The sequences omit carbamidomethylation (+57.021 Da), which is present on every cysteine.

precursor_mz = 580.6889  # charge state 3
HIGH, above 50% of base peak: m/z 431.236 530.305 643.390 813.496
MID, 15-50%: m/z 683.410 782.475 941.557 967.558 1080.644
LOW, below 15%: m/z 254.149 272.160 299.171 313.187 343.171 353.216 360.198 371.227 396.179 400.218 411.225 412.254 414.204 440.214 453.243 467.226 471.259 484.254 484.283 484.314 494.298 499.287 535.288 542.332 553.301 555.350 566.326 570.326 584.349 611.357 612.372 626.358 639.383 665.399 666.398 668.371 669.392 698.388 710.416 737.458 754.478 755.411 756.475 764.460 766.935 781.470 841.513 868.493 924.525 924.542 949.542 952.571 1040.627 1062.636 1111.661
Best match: NLLASLGQIRSLLSVR (speculative)
Fragment assignments:
412.254	b4
499.287	b5
612.372	b6
669.392	b7
1111.661	y10-NH3

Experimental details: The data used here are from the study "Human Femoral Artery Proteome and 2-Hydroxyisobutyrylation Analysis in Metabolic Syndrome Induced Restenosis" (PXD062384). Sample organism: Homo sapiens. The sample was digested using trypsin. Spectrometer: timsTOF Pro. The peak lists were processed by MaxQuant, which moves fragments of known charge to their 1+ m/z.